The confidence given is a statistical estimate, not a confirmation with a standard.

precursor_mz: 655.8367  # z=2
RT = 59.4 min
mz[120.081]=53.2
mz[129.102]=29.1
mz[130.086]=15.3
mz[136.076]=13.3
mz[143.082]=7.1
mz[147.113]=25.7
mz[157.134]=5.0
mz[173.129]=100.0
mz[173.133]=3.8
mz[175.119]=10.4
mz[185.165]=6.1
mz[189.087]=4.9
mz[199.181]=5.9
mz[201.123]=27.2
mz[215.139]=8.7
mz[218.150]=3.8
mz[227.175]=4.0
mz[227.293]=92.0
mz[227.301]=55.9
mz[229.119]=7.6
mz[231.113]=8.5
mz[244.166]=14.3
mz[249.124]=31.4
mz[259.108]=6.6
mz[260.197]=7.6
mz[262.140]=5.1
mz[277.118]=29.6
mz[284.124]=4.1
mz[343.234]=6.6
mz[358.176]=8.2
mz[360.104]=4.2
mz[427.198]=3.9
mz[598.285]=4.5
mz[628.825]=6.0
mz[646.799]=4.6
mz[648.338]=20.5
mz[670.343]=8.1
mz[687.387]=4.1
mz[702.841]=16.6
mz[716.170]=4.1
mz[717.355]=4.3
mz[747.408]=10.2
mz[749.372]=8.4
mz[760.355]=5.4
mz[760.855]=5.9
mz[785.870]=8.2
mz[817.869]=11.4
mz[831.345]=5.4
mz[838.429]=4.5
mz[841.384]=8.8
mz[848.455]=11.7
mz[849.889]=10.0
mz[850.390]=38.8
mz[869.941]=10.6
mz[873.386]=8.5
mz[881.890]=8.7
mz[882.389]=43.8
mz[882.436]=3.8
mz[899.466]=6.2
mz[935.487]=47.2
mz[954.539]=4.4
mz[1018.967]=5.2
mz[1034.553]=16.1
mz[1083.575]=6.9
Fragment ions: y1 147.11, y2 260.20, y5 648.34, y6 747.41, y7 848.46, y8 935.49, y9 1034.55, b2 277.12, y1-18 129.10, y1-17 130.09, b2-18 259.11, b3-18 358.18, a2 249.12, immonium F 120.08
Potential peptides: {"EFVSTVMEQLK": 0.99}
PTMs: none | Formula: C58H95N13O19S | Theoretical neutral mass: 1309.6588 Da | Precursor mass error: +0.0 ppm | Matched intensity: 32% | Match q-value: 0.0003 | Protein match: Integrin alpha-M (ITGAM, P11215) | Residues: 171-181 | Taxon: Homo sapiens | Observed mass: 1309.659 Da | Residues the ladder does not order: E1-F2, M7-Q9

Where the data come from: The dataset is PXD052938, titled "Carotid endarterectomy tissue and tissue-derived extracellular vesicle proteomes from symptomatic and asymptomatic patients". The sample analysed here came from Homo sapiens. Tissue was pulverised and extracted in RIPA buffer. EVs were isolated by collagenase digestion, size exclusion chromatography and density gradient ultracentrifugation. Digestion used the PreOmics iST kit (Lys-C/trypsin). Label-free LC-MS/MS was run on an Orbitrap Exploris 480. Digestion protease: trypsin. Instrument: Orbitrap Exploris 480 (fragmentation by HCD).